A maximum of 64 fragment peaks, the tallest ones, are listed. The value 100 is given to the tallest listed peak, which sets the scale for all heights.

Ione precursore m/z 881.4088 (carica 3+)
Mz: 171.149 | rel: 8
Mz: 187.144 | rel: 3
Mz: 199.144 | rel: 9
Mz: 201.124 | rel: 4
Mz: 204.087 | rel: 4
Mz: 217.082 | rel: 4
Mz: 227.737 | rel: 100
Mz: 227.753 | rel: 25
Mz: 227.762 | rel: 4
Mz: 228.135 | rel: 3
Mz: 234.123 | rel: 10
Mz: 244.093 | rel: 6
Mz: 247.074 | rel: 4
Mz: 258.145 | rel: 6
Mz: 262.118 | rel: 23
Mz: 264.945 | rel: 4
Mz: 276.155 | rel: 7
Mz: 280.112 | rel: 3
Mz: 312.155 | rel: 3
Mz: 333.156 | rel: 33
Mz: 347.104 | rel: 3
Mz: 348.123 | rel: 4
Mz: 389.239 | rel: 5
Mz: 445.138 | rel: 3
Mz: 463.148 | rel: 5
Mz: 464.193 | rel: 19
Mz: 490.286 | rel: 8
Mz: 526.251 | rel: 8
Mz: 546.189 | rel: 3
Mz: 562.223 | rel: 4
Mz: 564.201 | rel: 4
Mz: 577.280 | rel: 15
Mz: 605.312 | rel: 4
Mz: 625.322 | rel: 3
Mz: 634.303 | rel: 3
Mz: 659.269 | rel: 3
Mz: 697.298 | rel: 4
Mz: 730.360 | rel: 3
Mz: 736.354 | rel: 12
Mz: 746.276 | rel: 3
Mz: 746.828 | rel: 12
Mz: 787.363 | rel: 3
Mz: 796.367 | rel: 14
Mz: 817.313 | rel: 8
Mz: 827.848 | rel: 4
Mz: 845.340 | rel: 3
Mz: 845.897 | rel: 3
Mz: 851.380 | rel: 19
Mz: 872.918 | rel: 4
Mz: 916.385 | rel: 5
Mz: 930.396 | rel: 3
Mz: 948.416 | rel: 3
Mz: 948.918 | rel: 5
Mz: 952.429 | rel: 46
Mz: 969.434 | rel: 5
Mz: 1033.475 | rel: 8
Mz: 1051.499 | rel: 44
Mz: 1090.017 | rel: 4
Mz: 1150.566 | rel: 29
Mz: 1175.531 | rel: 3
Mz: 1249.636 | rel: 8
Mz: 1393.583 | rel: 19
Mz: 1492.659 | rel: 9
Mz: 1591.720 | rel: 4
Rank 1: NFAMIGLGC(cam)GEGGEVVVTDMDTIEK [0.99]
Molecular formula: C111H180N28O40S3; Mass error: -1.1 ppm; Explained intensity: 63%; Bonds covered: 16 of 24; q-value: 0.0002
Interpreted peaks: y(2) (276.16), y(3) (389.24), y(4) (490.29), y(5) (605.31), y(6) (736.35), y(7) (851.38), y(8) (952.43), y(9) (1051.50), y(9)++ (526.25), y(10) (1150.57), y(11) (1249.64), y(11)++ (625.32), y(18)++ (948.42), y(20)++ (1033.48), y(21)++ (1090.02), b(2) (262.12), b(3) (333.16), b(4) (464.19), b(5) (577.28), b(6) (634.30), b(14) (1393.58), b(15) (1492.66), b(16) (1591.72), y(2)-H2O (258.15), b(7)-NH3 (730.36), a(2) (234.12), internal VV-CO (171.15), internal VV (199.14), internal VT (201.12), internal TD (217.08), internal GLG (228.14), internal GEG (244.09), internal DM (247.07), internal C(cam)GE (347.10), internal TDM (348.12), internal TDMD (463.15), y(18)++ isotope (948.92)

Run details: enzyme=trypsin. Fragmentation by HCD.